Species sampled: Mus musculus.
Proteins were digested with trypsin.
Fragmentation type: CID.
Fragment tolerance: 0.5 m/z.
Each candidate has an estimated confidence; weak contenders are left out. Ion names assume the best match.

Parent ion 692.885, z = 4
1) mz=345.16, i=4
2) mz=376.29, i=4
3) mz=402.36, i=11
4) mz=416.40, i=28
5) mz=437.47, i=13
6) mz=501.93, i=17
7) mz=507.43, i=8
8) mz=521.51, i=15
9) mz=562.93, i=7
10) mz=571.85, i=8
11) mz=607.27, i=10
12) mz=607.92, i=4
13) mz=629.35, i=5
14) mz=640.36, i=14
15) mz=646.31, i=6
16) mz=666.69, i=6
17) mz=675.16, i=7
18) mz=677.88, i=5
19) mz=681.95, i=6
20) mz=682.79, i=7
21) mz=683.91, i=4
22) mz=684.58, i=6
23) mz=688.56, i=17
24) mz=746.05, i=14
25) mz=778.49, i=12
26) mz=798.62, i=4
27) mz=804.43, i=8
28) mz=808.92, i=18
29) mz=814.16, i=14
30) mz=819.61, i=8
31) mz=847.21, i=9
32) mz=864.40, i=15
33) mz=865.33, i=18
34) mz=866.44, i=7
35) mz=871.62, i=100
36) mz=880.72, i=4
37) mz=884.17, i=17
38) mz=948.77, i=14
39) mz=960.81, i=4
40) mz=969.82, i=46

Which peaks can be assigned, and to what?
{"345.16": "b1", "376.29": "y1", "416.40": "b3 2+", "437.47": "y5 2+", "501.93": "y6 2+", "521.51": "b5 2+", "571.85": "b6 2+", "607.27": "b7 2+", "629.35": "y3-NH3", "646.31": "y3", "684.58": "b2-H2O", "746.05": "b9 2+", "778.49": "y10 2+", "808.92": "y16 3+", "814.16": "y11 2+", "819.61": "b10 2+", "864.40": "y12 2+", "884.17": "b11 2+", "948.77": "b12 2+", "969.82": "y14 2+"}

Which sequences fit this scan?
* [TMT6plex]-DK[TMT6plex]EPLTAYNFEEQVNRK[TMT6plex] (0.99)

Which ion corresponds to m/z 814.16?
The ion at m/z 814.16 is y11 2+, corresponding to the last 11 residues (AYNFEEQVNRK), charge 2+.

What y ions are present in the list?
y1, y3, y5, y6, y10, y11, y12, y14 and y16.

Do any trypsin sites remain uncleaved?
The peptide has 2, after K2 and R16.

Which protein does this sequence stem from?
Multiple inositol polyphosphate phosphatase 1 (Minpp1, Q9Z2L6), residues 380 to 396.